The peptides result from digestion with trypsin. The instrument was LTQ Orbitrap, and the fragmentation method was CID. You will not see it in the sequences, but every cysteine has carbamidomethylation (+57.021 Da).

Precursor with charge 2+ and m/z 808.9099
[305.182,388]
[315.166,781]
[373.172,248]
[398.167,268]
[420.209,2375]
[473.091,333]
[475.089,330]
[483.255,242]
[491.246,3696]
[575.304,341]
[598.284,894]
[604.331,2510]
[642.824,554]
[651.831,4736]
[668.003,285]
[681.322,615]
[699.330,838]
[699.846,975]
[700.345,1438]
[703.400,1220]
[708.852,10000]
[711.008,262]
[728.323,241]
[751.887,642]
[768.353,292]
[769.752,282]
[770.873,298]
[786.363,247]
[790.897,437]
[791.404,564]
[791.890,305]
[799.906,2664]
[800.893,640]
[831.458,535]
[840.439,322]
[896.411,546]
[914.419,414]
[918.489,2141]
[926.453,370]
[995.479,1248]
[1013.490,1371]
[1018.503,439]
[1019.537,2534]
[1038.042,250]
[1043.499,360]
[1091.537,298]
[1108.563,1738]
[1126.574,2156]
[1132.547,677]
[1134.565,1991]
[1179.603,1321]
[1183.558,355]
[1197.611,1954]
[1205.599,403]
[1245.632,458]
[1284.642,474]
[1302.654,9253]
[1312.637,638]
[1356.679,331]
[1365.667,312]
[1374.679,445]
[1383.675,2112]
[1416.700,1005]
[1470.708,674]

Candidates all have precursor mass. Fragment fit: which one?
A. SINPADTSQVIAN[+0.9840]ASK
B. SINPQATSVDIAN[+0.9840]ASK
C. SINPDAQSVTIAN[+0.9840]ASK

Choice A, SINPADTSQVIAN[+0.9840]ASK. Tally of matched b and y ions: 26 for A, 16 for B and 18 for C.

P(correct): 99%
Annotation: [(708.852, "y14++"), (1302.654, "y13"), (651.831, "y13++"), (491.246, "y5"), (799.906, "prec-H2O++"), (1019.537, "y10"), (604.331, "y6"), (420.209, "y4"), (1126.574, "b11"), (918.489, "y9"), (1383.675, "b14"), (1134.565, "y11"), (1197.611, "b12"), (1108.563, "b11-H2O"), (700.345, "y14-NH3++"), (1013.490, "b10"), (1179.603, "b12-H2O"), (995.479, "b10-H2O"), (703.400, "y7"), (1416.700, "y14"), (699.846, "y14-H2O++"), (598.284, "b6"), (699.330, "b7"), (315.166, "b3"), (1470.708, "b15"), (1312.637, "b13"), (681.322, "b7-H2O"), (642.824, "y13-H2O++"), (896.411, "b9-H2O"), (831.458, "y8"), (1284.642, "y13-H2O"), (914.419, "b9"), (1205.599, "y12"), (305.182, "y3"), (1365.667, "b14-H2O"), (768.353, "b8-H2O"), (398.167, "NPAD internal"), (786.363, "b8"), (483.255, "b5")]